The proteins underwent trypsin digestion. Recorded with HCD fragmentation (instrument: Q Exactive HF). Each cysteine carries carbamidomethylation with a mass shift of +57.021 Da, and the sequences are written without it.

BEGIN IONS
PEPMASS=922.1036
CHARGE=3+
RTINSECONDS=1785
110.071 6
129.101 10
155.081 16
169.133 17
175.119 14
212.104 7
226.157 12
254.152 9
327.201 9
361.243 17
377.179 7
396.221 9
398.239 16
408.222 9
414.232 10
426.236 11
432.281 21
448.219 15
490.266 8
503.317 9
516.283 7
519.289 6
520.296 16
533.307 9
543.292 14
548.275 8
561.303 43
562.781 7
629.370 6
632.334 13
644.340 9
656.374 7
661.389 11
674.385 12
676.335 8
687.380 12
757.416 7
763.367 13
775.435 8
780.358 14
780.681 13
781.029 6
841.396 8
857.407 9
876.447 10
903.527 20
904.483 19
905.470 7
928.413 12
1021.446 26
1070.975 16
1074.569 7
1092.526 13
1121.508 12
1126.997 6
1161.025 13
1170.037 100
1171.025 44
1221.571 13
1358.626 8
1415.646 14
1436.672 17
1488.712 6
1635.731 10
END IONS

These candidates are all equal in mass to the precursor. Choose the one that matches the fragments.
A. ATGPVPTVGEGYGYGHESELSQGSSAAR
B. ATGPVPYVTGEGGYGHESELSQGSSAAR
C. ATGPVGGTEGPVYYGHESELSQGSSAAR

ATGPVPTVGEGYGYGHESELSQGSSAAR, candidate A. Counting the matched b and y ions gives 16 for A, 13 for B and 11 for C.

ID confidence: 0.99
Fragment assignments:
| m/z | ion |
|---|---|
| 110.07 | imm H |
| 155.08 | b2-H2O |
| 175.12 | y1 |
| 212.10 | b3-H2O |
| 254.15 | int GPV |
| 398.24 | a5 |
| 408.22 | b5-H2O |
| 426.24 | b5 |
| 548.28 | y6 |
| 676.34 | y7 |
| 763.37 | y8 |
| 876.45 | y9 |
| 928.41 | y18^2 |
| 1021.45 | y20^2 |
| 1070.98 | y21^2 |
| 1092.53 | y11 |
| 1121.51 | y22^2 |
| 1161.03 | y23-H2O^2 |
| 1170.04 | y23^2 |
| 1221.57 | y12 |
| 1358.63 | y13 |
| 1415.65 | y14 |
| 1635.73 | y16 |